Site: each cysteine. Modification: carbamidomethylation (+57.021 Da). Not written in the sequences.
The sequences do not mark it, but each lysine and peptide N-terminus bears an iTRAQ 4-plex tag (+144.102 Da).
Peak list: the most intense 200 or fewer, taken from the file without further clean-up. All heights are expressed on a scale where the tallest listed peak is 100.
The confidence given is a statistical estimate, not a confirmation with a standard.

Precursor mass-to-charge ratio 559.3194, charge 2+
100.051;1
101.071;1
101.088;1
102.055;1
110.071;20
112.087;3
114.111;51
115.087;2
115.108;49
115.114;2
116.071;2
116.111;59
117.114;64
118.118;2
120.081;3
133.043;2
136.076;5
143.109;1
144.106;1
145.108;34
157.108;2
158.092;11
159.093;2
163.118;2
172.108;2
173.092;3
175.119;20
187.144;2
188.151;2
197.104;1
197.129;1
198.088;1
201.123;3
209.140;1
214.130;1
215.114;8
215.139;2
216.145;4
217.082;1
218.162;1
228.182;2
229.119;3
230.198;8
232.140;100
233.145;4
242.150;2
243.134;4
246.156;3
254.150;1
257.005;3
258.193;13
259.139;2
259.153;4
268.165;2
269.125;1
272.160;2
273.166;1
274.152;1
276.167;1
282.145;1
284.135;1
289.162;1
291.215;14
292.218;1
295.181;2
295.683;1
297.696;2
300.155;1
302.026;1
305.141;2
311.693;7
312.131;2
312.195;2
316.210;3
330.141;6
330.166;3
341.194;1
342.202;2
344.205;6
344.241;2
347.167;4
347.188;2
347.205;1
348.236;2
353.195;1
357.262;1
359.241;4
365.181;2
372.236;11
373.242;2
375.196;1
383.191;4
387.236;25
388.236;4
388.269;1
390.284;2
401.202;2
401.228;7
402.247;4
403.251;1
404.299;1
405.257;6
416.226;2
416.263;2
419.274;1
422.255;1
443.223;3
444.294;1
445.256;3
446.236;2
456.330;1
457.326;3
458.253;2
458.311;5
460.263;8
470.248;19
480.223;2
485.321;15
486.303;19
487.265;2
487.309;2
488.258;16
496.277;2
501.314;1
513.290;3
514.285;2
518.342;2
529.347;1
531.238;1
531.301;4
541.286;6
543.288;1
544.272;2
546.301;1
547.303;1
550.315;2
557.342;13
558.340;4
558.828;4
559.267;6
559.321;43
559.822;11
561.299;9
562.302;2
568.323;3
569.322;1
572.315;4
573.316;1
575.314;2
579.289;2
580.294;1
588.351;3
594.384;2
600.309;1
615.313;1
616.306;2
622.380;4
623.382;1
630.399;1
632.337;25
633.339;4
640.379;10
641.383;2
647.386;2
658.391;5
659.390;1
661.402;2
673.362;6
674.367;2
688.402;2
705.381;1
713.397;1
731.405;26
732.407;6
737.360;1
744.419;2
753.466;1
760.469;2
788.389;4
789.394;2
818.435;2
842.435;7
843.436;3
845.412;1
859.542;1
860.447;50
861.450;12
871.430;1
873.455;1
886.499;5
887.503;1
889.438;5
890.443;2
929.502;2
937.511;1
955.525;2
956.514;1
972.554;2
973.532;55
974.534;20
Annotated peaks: 102.055 imm E | 112.087 imm R-17 | 114.111 reporter | 115.108 reporter | 115.114 reporter | 116.111 reporter | 117.114 reporter | 118.118 reporter iso1 | 145.108 whole tag | 157.108 y1-18 | 158.092 y1-17 | 173.092 internal AT | 175.119 y1 | 187.144 internal TL-28 | 197.129 internal TL-18 | 201.123 internal EV-28 | 214.130 y2-18 | 215.114 y2-17 | 215.139 internal TL | 229.119 internal EV | 230.198 a1 | 232.140 y2 | 233.145 y2 iso1 | 254.150 internal VAT-18 | 258.193 b1 | 272.160 internal VAT | 282.145 internal EVA-18 | 300.155 internal EVA | 330.141 y3-17 | 330.166 internal TLD | 347.167 y3 | 359.241 a2 | 387.236 b2 | 388.236 b2 iso1 | 401.202 internal EVAT | 443.223 y4-17 | 458.311 a3 | 486.303 b3 | 487.309 b3 iso1 | 529.347 a4 | 543.288 y5-18 | 544.272 y5-17 | 550.315 p-18^2 | 557.342 b4 | 558.340 b4 iso1 | 559.321 p^2 | 559.822 p^2 iso1 | 561.299 y5 | 562.302 y5 iso1 | 615.313 y6-17 | 632.337 y6 | 633.339 y6 iso1 | 640.379 b5-18 | 641.383 b5-18 iso1 | 658.391 b5 | 659.390 b5 iso1 | 713.397 y7-18 | 731.405 y7 | 732.407 y7 iso1 | 753.466 b6-18 | 842.435 y8-18 | 843.436 y8-18 iso1 | 860.447 y8 | 861.450 y8 iso1 | 886.499 b7 | 887.503 b7 iso1
Candidate: IEVATLDGR
How sure: 99%
Mods: only the fixed ones
Chemical formula: C45[13C]3H84N13[15N]O16
Monoisotopic mass: 1116.6261 Da
Precursor mass error: -1.6 ppm
Intensity explained: 63%
Bond coverage: 8 of 8
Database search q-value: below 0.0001
From protein: Low-density lipoprotein receptor-related protein 2 (Lrp2, A2ARV4)
Protein positions: 4168-4176

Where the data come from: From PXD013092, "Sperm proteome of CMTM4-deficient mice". Taxon: Mus musculus. Experimental condition: material: sperm; itraq mix: Cmtm4 knockout and wild type. The enzyme used for digestion was trypsin. The peptides were measured on Q Exactive.